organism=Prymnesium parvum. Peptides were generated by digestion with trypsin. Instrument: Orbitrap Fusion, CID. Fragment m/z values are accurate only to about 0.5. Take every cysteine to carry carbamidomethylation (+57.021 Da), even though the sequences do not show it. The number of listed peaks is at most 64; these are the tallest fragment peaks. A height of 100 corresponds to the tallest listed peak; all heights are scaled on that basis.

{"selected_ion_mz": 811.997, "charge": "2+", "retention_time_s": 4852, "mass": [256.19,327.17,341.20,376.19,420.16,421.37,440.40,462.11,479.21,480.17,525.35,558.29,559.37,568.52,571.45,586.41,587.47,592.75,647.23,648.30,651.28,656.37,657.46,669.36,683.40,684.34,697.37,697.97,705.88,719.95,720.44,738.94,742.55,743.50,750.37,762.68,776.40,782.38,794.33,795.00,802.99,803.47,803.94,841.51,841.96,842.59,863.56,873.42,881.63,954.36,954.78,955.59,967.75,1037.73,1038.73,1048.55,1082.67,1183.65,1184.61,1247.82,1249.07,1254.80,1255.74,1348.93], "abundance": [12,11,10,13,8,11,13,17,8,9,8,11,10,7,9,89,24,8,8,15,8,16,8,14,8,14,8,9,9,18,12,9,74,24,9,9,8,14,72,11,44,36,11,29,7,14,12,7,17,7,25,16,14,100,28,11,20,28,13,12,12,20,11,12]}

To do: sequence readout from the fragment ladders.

Precursor m/z 811.997, charge 2+, neutral mass 1621.979 Da.

The y ladder begins at 19.018 (water plus a proton) and is read from the C-terminus:
y? 376.19: +357.17 = residues not identified by this step
y? 586.41: +210.22 = possibly L/I + P
y? 742.55: +156.14 = R
y? 841.51: +98.96 = V
y? 954.78: +113.27 = L/I
y? 1082.67: +127.89 = K/Q
y? 1183.65: +100.98 = T
y? 1254.80: +71.15 = A
Last y -> MH+ (whole peptide): 368.19 = residues not identified by this step

From a start of one proton (1.007), the b ions read from the N-terminal end:
b? 256.19: +255.18 = possibly R + V
b? 440.40: +184.21 = possibly A + L/I, or P + S
b? 669.36: +228.96 = possibly D + N, or K/Q + T
b? 782.38: +113.02 = L/I
b? 881.63: +99.25 = V
b? 1037.73: +156.10 = R
b? 1247.82: +210.09 = possibly L/I + P
b? 1348.93: +101.11 = T
Remaining mass between the last b ion and MH+ - H2O: 256.05 = tentatively K/Q + K/Q

Given the precursor mass, the b ion at 256.19 and the y ion at 1254.80 break bonds that are 113.00 apart: L/I

What the steps support is <255.18>LAT(K/Q)LVR<210.09>T<256.05>; they leave the rest open. Each L may be isoleucine.

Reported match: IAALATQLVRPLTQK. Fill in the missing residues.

- IAA: calculated 255.158, observed 255.18
- PL: calculated 210.137, observed 210.09
- QK: calculated 256.154, observed 256.05
Whole peptide: calculated 1621.988 Da, measured 1621.979.

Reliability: 99%
Fragment ions: 376.19 = y3 +TQK | 586.41 = y5 +PL | 742.55 = y6 +R | 841.51 = y7 +V | 421.37 = y7(2+) | 954.78 = y8 +L | 1082.67 = y9 +Q | 1183.65 = y10 +T | 592.75 = y10(2+) | 1254.80 = y11 +A | 719.95 = y13(2+) +AL | 256.19 = b3 +IAA | 440.40 = b5 +LA | 669.36 = b7 +TQ | 782.38 = b8 +L | 881.63 = b9 +V | 1037.73 = b10 +R | 1247.82 = b12 +PL | 1348.93 = b13 +T | 568.52 = y5-18 | 651.28 = b7-18 | 863.56 = b9-18 | 341.20 = a4 | 802.99 = parent-18(2+) | 587.47 = y5 13C | 743.50 = y6 13C | 955.59 = y8 13C | 1038.73 = b10 13C | 1184.61 = y10 13C | 1255.74 = y11 13C